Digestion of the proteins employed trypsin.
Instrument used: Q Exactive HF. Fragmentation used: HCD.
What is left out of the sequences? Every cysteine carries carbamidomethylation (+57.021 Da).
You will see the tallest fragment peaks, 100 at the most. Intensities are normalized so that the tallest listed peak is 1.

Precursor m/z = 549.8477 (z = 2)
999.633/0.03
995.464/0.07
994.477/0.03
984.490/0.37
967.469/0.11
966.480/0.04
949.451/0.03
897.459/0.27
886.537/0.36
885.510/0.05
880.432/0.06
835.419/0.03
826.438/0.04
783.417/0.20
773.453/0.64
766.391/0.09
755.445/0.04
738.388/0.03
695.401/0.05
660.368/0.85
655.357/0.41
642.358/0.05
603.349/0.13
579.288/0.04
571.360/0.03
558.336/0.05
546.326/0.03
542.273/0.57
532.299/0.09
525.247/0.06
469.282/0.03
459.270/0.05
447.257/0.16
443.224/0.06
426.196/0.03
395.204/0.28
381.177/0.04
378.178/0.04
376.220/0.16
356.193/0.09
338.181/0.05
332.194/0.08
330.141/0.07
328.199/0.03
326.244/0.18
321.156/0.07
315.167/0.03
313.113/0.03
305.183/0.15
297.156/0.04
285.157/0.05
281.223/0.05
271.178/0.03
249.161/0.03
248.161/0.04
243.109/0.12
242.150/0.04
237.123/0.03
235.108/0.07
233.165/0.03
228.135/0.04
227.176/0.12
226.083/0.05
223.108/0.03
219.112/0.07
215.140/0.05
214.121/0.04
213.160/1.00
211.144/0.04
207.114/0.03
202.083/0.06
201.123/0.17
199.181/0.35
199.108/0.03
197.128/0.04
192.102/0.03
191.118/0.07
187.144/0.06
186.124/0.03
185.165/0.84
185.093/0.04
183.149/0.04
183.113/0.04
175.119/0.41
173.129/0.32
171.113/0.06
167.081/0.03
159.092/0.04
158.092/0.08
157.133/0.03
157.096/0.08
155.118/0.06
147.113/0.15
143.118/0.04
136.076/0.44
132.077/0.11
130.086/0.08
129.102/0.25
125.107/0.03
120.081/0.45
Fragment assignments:
- 147.113: y1
- 248.161: y2
- 305.183: y3
- 376.220: y4
- 447.257: y5
- 546.326: y6
- 603.349: y7
- 660.368: y8
- 773.453: y9
- 886.537: y10
- 213.160: b2
- 326.244: b3
- 129.102: y1-18
- 130.086: y1-17
- 642.358: y8-18
- 755.445: y9-18
- 185.165: a2
- 214.121: int GGV
- 228.135: int IGG
- 242.150: int VAA
- 285.157: int GGVA
ID: VLIIGGVAAGTK (prob. 99%)
Formula: C50H91N13O14 | Theoretical neutral mass: 1097.6808 Da | Error: +0.0 ppm | Backbone bonds with an ion: 10 of 11 | Observed mass: 1097.681 Da | Residues the ladder does not order: V1-L2